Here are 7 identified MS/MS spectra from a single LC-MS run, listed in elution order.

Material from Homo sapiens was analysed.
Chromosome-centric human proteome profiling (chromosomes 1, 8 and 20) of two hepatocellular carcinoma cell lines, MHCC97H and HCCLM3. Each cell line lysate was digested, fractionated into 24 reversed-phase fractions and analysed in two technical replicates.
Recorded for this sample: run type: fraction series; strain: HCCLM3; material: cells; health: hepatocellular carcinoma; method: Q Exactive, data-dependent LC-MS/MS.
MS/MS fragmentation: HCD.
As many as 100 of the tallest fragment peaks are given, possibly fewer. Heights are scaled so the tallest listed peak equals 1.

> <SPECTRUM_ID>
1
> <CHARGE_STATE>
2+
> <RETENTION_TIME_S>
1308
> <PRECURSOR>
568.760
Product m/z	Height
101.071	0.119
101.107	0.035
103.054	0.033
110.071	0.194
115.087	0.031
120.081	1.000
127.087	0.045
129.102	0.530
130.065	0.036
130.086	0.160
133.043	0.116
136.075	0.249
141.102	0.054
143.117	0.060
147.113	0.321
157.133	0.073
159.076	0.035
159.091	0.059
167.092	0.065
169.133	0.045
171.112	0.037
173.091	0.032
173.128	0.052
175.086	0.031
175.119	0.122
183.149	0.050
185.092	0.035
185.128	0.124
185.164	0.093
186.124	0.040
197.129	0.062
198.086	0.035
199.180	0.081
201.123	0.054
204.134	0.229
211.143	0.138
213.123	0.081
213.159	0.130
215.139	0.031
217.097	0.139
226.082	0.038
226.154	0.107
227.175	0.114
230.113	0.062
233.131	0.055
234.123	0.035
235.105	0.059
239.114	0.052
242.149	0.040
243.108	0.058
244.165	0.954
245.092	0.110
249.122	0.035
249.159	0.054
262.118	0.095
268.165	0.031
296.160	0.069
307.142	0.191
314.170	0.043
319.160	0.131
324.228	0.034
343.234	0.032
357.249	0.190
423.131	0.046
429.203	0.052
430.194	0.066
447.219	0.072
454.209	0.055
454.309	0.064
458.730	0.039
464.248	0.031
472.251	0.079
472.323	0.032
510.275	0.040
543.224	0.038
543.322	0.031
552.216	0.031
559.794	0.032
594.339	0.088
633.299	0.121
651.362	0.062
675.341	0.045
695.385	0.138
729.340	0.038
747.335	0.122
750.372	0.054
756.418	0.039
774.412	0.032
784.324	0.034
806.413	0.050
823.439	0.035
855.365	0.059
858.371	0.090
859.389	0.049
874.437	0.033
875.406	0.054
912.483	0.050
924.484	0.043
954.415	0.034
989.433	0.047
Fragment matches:
immonium F 120.081
y1-H2O 129.102
y1 147.113
y2 204.134
y1-NH3 130.086
y3 319.160
y6 747.335
y5 633.299
immonium Q 101.071
b2-NH3 245.092
b2 262.118
y7-NH3 858.371
y4 447.219
y4-NH3 430.194
immonium W 159.091
y7 875.406
y4-H2O 429.203
y8 989.433
y2-H2O 186.124
immonium K 101.107
a2 234.123
Best match: FNQNWQDGK (0.99)
Theoretical neutral mass: 1135.5047 Da; From protein: Filamin-B (FLNB, O75369); Residues: 161-169; Order not fixed by the main ion series: none

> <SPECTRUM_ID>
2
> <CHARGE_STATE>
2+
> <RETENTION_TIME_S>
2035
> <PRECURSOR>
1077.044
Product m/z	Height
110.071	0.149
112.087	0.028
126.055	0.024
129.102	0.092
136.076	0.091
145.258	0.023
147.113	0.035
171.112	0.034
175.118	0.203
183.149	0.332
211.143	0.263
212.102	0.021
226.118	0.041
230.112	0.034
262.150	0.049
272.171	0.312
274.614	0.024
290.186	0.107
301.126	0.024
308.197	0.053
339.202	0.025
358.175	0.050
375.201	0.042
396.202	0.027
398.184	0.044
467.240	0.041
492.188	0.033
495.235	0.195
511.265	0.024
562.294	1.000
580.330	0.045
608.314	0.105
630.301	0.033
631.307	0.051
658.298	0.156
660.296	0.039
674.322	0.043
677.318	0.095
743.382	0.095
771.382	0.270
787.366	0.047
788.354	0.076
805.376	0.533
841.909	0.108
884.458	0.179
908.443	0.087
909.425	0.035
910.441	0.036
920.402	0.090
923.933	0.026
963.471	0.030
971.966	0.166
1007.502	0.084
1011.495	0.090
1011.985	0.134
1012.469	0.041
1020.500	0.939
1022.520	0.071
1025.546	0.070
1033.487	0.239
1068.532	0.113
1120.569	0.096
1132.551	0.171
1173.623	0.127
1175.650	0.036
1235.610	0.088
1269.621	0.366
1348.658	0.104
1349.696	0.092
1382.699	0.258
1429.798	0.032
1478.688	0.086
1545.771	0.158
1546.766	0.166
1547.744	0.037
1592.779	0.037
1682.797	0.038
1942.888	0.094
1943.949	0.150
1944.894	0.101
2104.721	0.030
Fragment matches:
y5 562.294
y17++ 1020.500
y7 805.376
y11 1269.621
a2 183.149
b6 771.382
b2 211.143
y12 1382.699
y9 1033.487
y1 175.118
int(PPYH) 495.235
b7 884.458
y10 1132.551
y16++ 971.966
y13 isotope 1546.766
y13 1545.771
int(PPYHY) 658.298
immonium H 110.071
y17-NH3++ 1011.985
prec-NH3++ 1068.532
y14++ 841.909
b3-H2O 290.186
b5 608.314
y6 677.318
a6 743.382
immonium Y 136.076
y17-H2O++ 1011.495
y8 920.402
y7-NH3 788.354
b3 308.197
int(PPY) 358.175
y2 262.150
y7-H2O 787.366
int(PYH) 398.184
int(PYHYI) 674.322
y6-NH3 660.296
y14 1682.797
y16-NH3++ 963.471
immonium R-NH3 112.087
int(YH) 301.126
Best match: IPPYHYIHVLDQN(+0.98)SNVSR (0.98)
Theoretical neutral mass: 2152.0702 Da; From protein: Major vault protein (MVP, Q14764); Residues: 10-27; Order not fixed by the main ion series: S14-V16

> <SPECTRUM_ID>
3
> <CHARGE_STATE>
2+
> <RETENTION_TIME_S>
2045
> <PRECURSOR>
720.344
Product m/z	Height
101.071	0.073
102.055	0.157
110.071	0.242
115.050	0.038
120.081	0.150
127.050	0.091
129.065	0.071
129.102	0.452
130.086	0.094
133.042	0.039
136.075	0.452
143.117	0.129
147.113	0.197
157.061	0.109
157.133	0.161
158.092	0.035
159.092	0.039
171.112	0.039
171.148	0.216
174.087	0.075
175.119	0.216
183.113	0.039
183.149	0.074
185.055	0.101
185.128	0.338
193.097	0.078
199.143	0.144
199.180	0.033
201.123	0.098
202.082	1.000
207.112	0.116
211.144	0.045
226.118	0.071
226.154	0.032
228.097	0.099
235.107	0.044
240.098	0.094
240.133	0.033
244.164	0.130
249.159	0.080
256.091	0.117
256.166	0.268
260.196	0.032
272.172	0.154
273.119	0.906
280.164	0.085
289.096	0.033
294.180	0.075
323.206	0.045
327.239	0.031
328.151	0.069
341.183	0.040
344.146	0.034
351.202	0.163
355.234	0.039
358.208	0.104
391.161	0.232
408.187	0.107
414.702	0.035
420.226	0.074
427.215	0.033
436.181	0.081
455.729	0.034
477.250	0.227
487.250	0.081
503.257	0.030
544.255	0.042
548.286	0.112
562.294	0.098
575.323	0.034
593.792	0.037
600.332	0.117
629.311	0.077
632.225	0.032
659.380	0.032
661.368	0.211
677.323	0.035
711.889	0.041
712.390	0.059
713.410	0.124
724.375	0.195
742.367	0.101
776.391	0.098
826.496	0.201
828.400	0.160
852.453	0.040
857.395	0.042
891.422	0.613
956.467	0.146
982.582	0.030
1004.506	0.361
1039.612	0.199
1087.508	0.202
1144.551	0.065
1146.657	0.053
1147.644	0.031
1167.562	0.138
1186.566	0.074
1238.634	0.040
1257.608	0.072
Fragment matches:
b2 202.082
b3 273.119
y8 891.422
immonium Y 136.075
y1-H2O 129.102
y9 1004.506
y4 477.250
y6 661.368
y1 147.113
y10 1167.562
b3-NH3 256.091
y5 548.286
a4 408.187
b2-NH3 185.055
y7 776.391
y1-NH3 130.086
b4 436.181
a2 174.087
y3 420.226
immonium C(cam) 133.042
int(LN(+0.98)D) 344.146
int(AGC(+57.02)) 289.096
y2 260.196
Best match: SNAYLN(+0.98)DLAGC(+57.02)IK (0.99)
Theoretical neutral mass: 1438.6762 Da; From protein: Aldehyde dehydrogenase 1A1 (ALDH1A1, P00352); Residues: 116-128; Order not fixed by the main ion series: S1-N2

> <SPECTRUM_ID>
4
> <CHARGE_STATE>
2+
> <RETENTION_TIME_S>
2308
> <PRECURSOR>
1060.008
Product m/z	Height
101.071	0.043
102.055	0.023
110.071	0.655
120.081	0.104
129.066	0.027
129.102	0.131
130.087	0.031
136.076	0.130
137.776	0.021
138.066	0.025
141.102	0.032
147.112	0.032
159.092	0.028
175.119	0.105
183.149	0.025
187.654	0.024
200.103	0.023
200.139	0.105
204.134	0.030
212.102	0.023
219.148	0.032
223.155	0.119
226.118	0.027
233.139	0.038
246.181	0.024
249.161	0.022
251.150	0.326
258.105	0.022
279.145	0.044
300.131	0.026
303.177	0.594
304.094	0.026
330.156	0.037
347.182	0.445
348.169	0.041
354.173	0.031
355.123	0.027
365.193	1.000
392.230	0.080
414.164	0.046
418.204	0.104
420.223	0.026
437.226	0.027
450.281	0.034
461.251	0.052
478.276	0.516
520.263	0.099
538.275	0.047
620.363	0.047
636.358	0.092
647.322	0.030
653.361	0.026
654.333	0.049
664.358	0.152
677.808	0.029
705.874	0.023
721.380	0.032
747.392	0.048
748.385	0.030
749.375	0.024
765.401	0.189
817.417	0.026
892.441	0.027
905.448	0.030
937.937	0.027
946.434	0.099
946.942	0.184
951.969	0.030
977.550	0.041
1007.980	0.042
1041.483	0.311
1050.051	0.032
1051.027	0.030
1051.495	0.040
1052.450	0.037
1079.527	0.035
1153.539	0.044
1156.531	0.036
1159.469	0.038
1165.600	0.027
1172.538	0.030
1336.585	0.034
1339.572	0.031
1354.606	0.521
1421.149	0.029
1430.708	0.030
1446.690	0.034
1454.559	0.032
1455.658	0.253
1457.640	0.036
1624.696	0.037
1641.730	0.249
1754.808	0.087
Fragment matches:
b3 365.193
immonium H 110.071
y2 303.177
y12 1354.606
b4 478.276
b3-H2O 347.182
int(IH) 251.150
y9 1041.483
y13 1455.658
y14 1641.730
b6 765.401
y16++ isotope 946.942
b5 664.358
int(IH-CO) 223.155
y1 175.119
a2 200.139
y3 418.204
y16++ 946.434
a5 636.358
y15 1754.808
b4-NH3 461.251
y5 654.333
b6-H2O 747.392
int(HLWT) 538.275
immonium Q 101.071
b3-NH3 348.169
prec-NH3++ 1051.495
y14-NH3 1624.696
a4 450.281
y12-H2O 1336.585
b5-NH3 647.322
b6-NH3 748.385
y12++ 677.808
immonium W 159.092
int(HLW) 437.226
y16-NH3++ 937.937
Best match: NIHLWTPTDGGSWHVDQR (0.99)
Theoretical neutral mass: 2118.0031 Da; From protein: Glutamate-rich WD repeat-containing protein 1 (GRWD1, Q9BQ67); Residues: 238-255; Order not fixed by the main ion series: N1-I2, P7-D9, G10-W13, H14-V15

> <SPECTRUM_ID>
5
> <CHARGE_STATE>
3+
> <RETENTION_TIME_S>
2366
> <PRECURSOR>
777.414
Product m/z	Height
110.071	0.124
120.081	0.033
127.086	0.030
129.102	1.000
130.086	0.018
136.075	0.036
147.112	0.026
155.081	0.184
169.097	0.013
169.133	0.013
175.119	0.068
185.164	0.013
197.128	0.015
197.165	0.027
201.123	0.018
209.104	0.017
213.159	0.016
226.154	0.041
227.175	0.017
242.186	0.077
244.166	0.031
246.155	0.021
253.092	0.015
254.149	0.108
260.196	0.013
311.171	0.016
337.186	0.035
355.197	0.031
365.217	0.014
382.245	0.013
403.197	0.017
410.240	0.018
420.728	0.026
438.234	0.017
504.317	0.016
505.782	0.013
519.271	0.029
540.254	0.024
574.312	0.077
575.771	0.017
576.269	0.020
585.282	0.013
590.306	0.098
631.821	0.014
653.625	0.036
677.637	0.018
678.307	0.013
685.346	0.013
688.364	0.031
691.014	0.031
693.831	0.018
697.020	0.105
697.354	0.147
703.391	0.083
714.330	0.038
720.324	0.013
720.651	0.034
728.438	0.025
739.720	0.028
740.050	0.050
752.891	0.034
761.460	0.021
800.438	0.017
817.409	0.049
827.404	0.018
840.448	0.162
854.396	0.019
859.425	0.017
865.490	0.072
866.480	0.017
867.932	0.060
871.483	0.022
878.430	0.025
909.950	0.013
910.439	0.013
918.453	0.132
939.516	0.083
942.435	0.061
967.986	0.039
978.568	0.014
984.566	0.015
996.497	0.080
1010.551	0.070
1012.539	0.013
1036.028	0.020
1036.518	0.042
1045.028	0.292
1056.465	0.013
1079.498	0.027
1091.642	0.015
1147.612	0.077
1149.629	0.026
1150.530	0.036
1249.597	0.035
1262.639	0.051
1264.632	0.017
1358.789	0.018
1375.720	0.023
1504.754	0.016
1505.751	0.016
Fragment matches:
y19++ 1045.028
y7 840.448
y19+++ isotope 697.354
y16++ 918.453
immonium H 110.071
int(PGV) 254.149
y19+++ 697.020
y5 590.306
y6 703.391
y8 939.516
y18++ 996.497
b2 242.186
y10 1147.612
y10++ 574.312
y9 1010.551
y1 175.119
y15++ 867.932
y11 1262.639
y20+++ isotope 740.050
y14++ 817.409
y19-NH3++ 1036.518
y17++ 967.986
y13++ 752.891
y12++ 688.364
int(PGVT) 355.197
y4 519.271
y20+++ 739.720
y7++ 420.728
y12 1375.720
y2 246.155
y19-H2O++ 1036.028
y15-NH3++ 859.425
y13 isotope 1505.751
y13 1504.754
y11++ 631.821
int(PGVTTE) 585.282
int(KPGV) 382.245
y9++ 505.782
y16-NH3++ 909.950
Best match: IKPGVTTEEIDHAVHLAC(+57.02)IAR (0.99)
Theoretical neutral mass: 2329.2213 Da; From protein: Methionine aminopeptidase 1 (METAP1, P53582); Residues: 157-177; Order not fixed by the main ion series: C18-I19

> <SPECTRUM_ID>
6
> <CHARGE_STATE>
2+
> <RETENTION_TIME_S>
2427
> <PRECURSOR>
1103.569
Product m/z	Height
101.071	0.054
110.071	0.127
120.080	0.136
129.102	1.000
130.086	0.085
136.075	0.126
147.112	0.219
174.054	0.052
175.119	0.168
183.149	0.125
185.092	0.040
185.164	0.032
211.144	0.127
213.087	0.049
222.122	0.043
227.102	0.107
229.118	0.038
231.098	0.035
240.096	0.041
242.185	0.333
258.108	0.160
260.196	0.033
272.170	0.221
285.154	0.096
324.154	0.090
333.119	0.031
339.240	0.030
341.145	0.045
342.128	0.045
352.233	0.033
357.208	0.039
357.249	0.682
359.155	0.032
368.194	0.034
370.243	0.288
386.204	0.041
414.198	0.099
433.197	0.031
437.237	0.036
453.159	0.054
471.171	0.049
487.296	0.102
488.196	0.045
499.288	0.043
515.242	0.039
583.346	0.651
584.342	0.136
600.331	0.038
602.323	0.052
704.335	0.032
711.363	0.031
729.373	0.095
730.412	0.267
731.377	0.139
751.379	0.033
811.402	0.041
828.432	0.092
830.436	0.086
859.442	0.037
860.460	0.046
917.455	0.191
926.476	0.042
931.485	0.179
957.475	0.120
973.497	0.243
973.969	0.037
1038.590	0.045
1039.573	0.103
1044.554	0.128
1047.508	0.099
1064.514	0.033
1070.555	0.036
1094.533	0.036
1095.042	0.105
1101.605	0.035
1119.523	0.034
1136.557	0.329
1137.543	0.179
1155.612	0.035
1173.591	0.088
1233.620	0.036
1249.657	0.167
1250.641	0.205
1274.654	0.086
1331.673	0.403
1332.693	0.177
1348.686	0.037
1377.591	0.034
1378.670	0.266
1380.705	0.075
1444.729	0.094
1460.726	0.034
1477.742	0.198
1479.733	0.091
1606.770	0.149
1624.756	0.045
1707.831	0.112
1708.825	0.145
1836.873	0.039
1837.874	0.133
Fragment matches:
y1-H2O 129.102
y3 357.249
y5 583.346
b2 242.185
y9 1136.557
b3 370.243
y6 730.412
y11 1378.670
y8 973.497
y1 147.112
y12 1477.742
y10 1249.657
int(QE) 258.108
y13 1606.770
y14 isotope 1708.825
immonium F 120.080
int(PI) 211.144
immonium Y 136.075
int(PI-CO) 183.149
b8 957.475
y14 1707.831
int(PE) 227.102
prec-NH3++ 1095.042
b6 729.373
b7 828.432
int(PEP) 324.154
y1-NH3 130.086
immonium Q 101.071
int(ET-H2O) 213.087
int(QETE) 488.196
int(QET-H2O) 341.145
b4 499.288
int(KQE) 386.204
int(QE-H2O) 240.096
b7-NH3 811.402
y15 1836.873
int(EV) 229.118
b5 600.331
y7 859.442
b16++ 973.969
b10 1233.620
b9 1070.555
int(PEPI) 437.237
int(ET) 231.098
y12-NH3 1460.726
y9-NH3 1119.523
b3-H2O 352.233
y2 260.196
int(QET) 359.155
b6-H2O 711.363
y3-H2O 339.240
Best match: LKQETEVELYNEFPEPIK (0.99)
Theoretical neutral mass: 2205.1205 Da; From protein: Ras-related protein Rab-7a (RAB7A, P51149); Residues: 174-191; Order not fixed by the main ion series: L1-K2, P14-E15

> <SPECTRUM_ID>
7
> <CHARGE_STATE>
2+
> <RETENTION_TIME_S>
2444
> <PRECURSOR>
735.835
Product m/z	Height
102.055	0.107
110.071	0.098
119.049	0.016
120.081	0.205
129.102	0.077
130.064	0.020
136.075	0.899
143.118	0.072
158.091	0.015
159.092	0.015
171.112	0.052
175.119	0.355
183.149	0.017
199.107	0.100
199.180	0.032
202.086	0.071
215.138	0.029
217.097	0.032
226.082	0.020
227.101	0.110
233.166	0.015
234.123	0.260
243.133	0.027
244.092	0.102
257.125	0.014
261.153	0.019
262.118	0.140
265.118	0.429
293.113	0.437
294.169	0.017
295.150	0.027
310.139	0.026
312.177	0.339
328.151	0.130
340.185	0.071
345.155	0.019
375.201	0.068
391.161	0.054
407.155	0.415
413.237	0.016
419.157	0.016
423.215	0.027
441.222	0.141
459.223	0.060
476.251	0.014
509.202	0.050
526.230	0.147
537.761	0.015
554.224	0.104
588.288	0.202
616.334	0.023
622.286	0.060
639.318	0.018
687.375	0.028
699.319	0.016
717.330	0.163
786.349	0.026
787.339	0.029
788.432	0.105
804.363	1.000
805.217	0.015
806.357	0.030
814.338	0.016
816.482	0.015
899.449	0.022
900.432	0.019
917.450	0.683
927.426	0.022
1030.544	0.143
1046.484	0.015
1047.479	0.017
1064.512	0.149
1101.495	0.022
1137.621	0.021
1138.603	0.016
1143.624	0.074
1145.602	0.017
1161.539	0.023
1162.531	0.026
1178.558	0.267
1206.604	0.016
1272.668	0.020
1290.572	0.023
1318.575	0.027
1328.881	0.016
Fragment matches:
y6 804.363
immonium Y 136.075
y7 917.450
b2 293.113
a2 265.118
b3 407.155
y1 175.119
y2 312.177
y9 1178.558
int(NF-CO) 234.123
immonium F 120.081
y4 588.288
y5 717.330
y8 1064.512
a4 526.230
y3 441.222
int(NF) 262.118
immonium E 102.055
b4 554.224
int(EN) 244.092
immonium H 110.071
int(NFI) 375.201
y7++ 459.223
int(ENF) 391.161
y6-NH3 787.339
y2-NH3 295.150
y6-H2O 786.349
y9-NH3 1161.539
y10-NH3 1290.572
int(EN-H2O) 226.082
y2-H2O 294.169
y8-NH3 1047.479
y5-H2O 699.319
y1-NH3 158.091
Best match: YENFISEFEHR (0.99)
Theoretical neutral mass: 1469.6575 Da; From protein: 26S proteasome non-ATPase regulatory subunit 13 (PSMD13, Q9UNM6); Residues: 60-70; Order not fixed by the main ion series: Y1-E2